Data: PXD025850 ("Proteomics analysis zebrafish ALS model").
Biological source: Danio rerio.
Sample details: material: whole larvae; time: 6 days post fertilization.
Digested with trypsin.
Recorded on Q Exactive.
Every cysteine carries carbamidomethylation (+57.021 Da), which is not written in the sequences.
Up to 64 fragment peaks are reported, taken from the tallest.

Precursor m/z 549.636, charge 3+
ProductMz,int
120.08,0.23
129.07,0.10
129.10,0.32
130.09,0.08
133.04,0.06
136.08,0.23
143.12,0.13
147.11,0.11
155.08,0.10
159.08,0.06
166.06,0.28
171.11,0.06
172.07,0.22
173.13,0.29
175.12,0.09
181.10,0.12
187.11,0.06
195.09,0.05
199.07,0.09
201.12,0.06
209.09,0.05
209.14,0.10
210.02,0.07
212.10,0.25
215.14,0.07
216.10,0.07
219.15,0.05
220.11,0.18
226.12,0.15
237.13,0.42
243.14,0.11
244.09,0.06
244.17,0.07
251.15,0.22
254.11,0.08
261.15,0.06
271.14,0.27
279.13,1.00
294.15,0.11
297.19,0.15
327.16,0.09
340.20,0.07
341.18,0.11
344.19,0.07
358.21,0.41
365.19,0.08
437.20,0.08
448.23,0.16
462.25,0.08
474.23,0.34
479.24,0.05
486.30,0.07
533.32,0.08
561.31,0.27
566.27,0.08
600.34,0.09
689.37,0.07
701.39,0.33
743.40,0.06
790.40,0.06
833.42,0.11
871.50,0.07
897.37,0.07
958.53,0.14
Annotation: 147.11 is y1 +K | 261.15 is y2 +N | 358.21 is y3 +P | 486.30 is y4 +K | 600.34 is y5 +N | 701.39 is y6 +T | 871.50 is y8 +GI | 958.53 is y9 +S | 237.13 is b2 +VH | 294.15 is b3 +G | 448.23 is b5 +PG | 561.31 is b6 +L | 689.37 is b7 +Q | 833.42 is b9 +SG | 129.10 is y1-H2O | 130.09 is y1-NH3 | 243.14 is y2-H2O | 340.20 is y3-H2O | 341.18 is y3-NH3 | 209.14 is a2 | 533.32 is a6 | 212.10 is GPG internal | 344.19 is TNK internal
Possible sequences:
- VHGPGLQSGITNKPNK [99%]
Intensity explained: 39%
Bond coverage: 13 of 15
Protein match: Filamin-A isoform X1 (flna, A0A8M3AYA1)